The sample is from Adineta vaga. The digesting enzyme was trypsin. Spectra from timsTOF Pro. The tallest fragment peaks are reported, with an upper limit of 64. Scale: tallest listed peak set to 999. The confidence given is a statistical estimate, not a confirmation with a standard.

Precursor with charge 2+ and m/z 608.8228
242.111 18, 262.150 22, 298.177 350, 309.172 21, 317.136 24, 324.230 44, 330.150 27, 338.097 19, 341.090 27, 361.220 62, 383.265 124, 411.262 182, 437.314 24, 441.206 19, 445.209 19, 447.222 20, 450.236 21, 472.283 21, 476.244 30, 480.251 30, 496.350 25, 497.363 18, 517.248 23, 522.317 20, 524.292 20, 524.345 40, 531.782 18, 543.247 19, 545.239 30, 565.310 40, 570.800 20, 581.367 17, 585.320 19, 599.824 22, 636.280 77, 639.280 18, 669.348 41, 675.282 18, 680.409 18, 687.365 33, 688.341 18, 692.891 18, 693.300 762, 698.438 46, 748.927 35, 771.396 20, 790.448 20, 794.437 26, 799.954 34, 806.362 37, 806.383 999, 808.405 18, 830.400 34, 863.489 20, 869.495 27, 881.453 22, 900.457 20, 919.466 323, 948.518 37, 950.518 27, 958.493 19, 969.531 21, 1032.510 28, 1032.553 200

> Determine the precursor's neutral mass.
(m/z − 1.00728) × 2 = 1215.631 Da.

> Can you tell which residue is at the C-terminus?
Residue: lysine (K).

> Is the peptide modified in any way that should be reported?
Yes, as follows: carbamidomethylation on C7 and deamidation on N10.

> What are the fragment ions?
y4 476.244, y5 636.280, y6 693.300, y7 806.362, y8 919.466, y9 1032.553, y10²⁺ 565.310, b3 298.177, b4 411.262, b5 524.345, b6 581.367, y6-H2O 675.282, a4 383.265, a5 496.350, parent-H2O²⁺ 599.824, int. PLL 324.230, int. PLLI 437.314

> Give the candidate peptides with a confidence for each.
SPLLIGC[Carbamidomethyl]DVN[Deamidated]K [0.85]

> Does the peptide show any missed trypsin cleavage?
The peptide contains none.